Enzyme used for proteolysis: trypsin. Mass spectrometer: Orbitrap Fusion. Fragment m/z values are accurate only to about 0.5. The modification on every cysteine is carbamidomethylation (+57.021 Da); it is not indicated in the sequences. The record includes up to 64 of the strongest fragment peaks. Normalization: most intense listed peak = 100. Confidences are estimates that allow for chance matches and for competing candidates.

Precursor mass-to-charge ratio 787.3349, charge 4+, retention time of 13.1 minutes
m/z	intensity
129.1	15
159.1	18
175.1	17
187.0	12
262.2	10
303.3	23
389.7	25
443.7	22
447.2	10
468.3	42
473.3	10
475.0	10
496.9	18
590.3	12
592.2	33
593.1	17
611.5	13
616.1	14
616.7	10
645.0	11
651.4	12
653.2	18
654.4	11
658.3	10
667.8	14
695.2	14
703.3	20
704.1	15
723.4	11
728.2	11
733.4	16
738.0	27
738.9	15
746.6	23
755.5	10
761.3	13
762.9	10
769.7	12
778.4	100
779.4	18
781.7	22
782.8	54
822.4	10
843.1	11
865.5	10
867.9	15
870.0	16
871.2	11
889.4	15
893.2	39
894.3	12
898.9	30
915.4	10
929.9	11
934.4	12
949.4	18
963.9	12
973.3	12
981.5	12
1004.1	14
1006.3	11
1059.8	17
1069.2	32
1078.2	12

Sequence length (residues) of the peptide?
30 residues.

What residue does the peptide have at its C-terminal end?
Arginine (R).

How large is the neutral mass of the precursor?
Mass (neutral) 3145.310 Da, computed as (m/z − 1.00728) × 4.

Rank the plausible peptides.
1. EGATSAHLHSSGNTGGTDDEDDVDWSSDKR (prob. 99%)

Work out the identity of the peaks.
y6	778.4
prec-H2O^4	782.8
y7	893.2
y5	592.2
b22-H2O^2	1069.2
y6^2	389.7
y2	303.3
y17^2	949.4
W immonium	159.1
y6+i	779.4
y1	175.1
y6-NH3	761.3
b10-H2O	973.3
y27^3	963.9
b2	187.0
y7+i	894.3
y7^2	447.2

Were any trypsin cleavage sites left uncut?
It contains 1, located after K29.